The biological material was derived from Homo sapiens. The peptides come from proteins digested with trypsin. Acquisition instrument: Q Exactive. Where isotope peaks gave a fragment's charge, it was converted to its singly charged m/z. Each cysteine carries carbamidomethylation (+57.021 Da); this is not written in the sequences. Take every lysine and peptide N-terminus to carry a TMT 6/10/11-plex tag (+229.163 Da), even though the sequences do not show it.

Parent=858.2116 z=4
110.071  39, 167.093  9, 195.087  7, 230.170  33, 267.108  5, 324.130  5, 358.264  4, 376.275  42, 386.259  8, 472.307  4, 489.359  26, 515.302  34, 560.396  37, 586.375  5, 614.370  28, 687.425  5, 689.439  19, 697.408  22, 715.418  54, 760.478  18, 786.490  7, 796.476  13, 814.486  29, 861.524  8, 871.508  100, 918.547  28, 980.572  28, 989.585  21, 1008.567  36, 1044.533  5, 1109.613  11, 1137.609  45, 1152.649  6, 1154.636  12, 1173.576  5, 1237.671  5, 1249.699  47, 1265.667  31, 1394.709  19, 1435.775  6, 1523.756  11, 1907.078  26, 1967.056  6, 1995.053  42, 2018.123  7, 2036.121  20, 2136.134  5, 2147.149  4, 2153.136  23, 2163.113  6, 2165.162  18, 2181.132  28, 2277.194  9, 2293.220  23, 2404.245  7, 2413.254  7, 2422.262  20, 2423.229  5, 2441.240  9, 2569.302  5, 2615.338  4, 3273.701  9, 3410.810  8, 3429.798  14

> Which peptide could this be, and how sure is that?
GVEVTVGHEQEEGGKWPYAGTAEAIK
Assignment confidence: high, 99%
Close rivals: none close

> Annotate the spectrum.
* 376.275 = y1
* 489.359 = y2
* 560.396 = y3
* 689.439 = y4
* 760.478 = y5
* 861.524 = y6
* 918.547 = y7
* 989.585 = y8
* 1152.649 = y9
* 1249.699 = y10
* 1435.775 = y11
* 1907.078 = y14
* 2036.121 = y15
* 2165.162 = y16
* 2293.220 = y17
* 2422.262 = y18
* 386.259 = b2
* 515.302 = b3
* 614.370 = b4
* 715.418 = b5
* 814.486 = b6
* 871.508 = b7
* 1008.567 = b8
* 1137.609 = b9
* 1265.667 = b10
* 1394.709 = b11
* 1523.756 = b12
* 1995.053 = b15
* 2181.132 = b16
* 2441.240 = b18
* 2569.302 = b20
* 2018.123 = y15-H2O
* 2147.149 = y16-H2O
* 2404.245 = y18-H2O
* 697.408 = b5-H2O
* 796.476 = b6-H2O
* 2163.113 = b16-H2O
* 2423.229 = b18-H2O
* 358.264 = a2
* 586.375 = a4
* 687.425 = a5
* 786.490 = a6
* 980.572 = a8
* 1109.613 = a9
* 1237.671 = a10
* 1967.056 = a15
* 2153.136 = a16
* 2413.254 = a18
* 167.093 = int GH-CO
* 195.087 = int GH
* 267.108 = int HE
* 324.130 = int GHE
* 472.307 = int GGK
* 110.071 = imm. H
* 230.170 = intact tag

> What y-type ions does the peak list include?
y1, y2, y3, y4, y5, y6, y7, y8, y9, y10, y11, y14, y15, y16, y17 and y18.